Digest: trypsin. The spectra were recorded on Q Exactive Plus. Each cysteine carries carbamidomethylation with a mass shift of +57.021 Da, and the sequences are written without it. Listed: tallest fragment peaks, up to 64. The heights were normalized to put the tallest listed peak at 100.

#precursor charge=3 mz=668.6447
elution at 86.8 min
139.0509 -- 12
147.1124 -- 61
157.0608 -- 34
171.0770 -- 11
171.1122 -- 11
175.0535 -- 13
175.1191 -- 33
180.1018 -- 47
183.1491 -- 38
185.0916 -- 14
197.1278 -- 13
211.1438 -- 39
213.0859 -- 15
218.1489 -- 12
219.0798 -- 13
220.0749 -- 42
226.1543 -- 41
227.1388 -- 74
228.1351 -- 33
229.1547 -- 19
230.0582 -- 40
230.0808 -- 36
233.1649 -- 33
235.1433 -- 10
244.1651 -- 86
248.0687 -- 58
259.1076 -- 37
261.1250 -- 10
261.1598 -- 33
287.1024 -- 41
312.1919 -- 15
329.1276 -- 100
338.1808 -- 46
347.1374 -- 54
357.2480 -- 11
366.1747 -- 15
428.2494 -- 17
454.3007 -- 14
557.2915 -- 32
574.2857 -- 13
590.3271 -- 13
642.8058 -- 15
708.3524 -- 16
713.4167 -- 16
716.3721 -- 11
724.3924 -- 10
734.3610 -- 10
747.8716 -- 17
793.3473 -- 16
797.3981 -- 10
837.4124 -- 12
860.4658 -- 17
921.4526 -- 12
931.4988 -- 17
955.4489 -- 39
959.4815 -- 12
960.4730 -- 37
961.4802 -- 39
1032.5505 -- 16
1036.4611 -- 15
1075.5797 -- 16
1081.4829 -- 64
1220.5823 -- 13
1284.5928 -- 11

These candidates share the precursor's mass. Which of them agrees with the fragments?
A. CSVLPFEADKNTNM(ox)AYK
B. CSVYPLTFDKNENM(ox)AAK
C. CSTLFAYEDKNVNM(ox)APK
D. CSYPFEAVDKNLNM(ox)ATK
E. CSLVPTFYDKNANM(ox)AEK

B.

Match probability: 99%
Identified fragments:
- y1, 147.1124
- y2, 218.1489
- a2, 220.0749
- b2-H2O, 230.0582
- b2, 248.0687
- PLT internal, 312.1919
- b3-H2O, 329.1276
- b3, 347.1374
- PLTFD internal, 574.2857
- y11++, 642.8058
- y13++, 747.8716
- y7, 793.3473
- y8, 921.4526
- y9, 1036.4611
- y11-CH4SO, 1220.5823
- y11, 1284.5928